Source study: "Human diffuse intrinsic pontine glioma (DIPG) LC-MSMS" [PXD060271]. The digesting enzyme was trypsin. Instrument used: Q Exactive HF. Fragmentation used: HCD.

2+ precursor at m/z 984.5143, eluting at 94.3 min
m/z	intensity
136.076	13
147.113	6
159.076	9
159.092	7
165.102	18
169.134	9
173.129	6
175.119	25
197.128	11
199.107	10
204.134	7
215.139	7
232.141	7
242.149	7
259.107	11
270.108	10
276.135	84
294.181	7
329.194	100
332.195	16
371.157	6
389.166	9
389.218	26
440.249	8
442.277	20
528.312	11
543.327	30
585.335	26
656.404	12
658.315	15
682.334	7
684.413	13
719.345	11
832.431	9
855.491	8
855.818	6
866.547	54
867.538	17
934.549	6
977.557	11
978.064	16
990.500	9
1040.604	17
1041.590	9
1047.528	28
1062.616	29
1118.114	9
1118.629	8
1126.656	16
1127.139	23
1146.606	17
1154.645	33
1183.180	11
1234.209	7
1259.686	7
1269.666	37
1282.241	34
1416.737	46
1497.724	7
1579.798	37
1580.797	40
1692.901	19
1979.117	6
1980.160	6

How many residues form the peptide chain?
It has 16 residues.

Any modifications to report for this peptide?
Yes, propionamide on C8.

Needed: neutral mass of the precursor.
That works out to 1967.014 Da: (m/z − 1.00728) × 2.

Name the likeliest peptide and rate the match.
FQIYFDNC[Propionamide]PLLTIPGR
Confidence: 99%

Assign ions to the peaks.
175.119 = y1, 232.141 = y2, 329.194 = y3, 442.277 = y4, 543.327 = y5, 656.404 = y6, 866.547 = y8, 1040.604 = y9, 1154.645 = y10, 1269.666 = y11, 1416.737 = y12, 1579.798 = y13, 276.135 = b2, 389.218 = b3, 259.107 = b2-NH3, 197.128 = internal LT-H2O, 215.139 = internal LT, 242.149 = internal QI, 136.076 = imm. Y, 1580.797 = y13 13C

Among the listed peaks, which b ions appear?
b2 and b3.

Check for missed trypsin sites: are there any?
None were missed.

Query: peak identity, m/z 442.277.
mz=442.277; ion=y4; description=the last 4 residues (IPGR), charge 1+

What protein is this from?
ATP-dependent RNA helicase DHX15 (DHX15, O43143), residues 300 to 315.